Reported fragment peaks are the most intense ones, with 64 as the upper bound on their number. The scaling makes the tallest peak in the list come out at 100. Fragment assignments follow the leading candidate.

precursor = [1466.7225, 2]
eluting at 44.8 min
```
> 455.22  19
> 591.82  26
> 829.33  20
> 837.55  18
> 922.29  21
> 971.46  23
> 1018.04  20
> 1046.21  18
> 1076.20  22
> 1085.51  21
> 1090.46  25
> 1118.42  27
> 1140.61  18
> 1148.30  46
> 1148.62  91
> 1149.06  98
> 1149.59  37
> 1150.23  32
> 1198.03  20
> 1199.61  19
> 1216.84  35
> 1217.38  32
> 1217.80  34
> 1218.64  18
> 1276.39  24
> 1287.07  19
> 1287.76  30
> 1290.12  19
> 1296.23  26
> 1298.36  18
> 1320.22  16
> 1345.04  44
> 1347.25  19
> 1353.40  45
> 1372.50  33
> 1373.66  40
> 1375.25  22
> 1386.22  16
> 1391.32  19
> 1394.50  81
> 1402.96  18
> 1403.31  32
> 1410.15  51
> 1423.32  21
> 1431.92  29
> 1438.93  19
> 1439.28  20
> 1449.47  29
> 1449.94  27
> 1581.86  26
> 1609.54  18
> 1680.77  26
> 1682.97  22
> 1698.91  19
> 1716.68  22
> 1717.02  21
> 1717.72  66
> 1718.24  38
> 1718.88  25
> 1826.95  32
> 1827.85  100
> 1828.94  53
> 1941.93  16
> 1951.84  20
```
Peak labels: {"829.33": "y7", "1216.84": "y10", "1826.95": "y17", "1148.30": "y22++", "1410.15": "y27++", "922.29": "b10", "1716.68": "b19", "1199.61": "y10-NH3", "1698.91": "b19-H2O", "1827.85": "b20-H2O", "1287.07": "y24++ or b26++", "1828.94": "b20-H2O 13C"}
Top hit: GGSTGYDNAVALPAGGRGDEEELVKENVK (0.90)
Modified residues: none
Calculated monoisotopic mass: 2931.4210 Da
Organism: Arabidopsis thaliana
Stretches of unproven order: S3-D7, N8-V10, A11-L12, P13-D19, L23-K29

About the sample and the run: The material is from Arabidopsis thaliana. The study searches for proteins interacting with ARGONAUTE 1 (AGO1) in Arabidopsis seedlings grown under copper deficiency or copper sufficiency. Twin-Strep-tagged AGO1 complexes from independent transgenic lines were affinity purified and identified by tandem MS, with a TST-GFP line as a control for nonspecific binding. Sample conditions: strain: Col-0; material: seedlings; time: 12 days growth; extract: Strep-Tactin affinity purification of TST-AGO1 complexes. The digestion used trypsin. Mass spectrometer Orbitrap Fusion, fragmentation CID. Expect fragment mass errors of up to 0.5 m/z.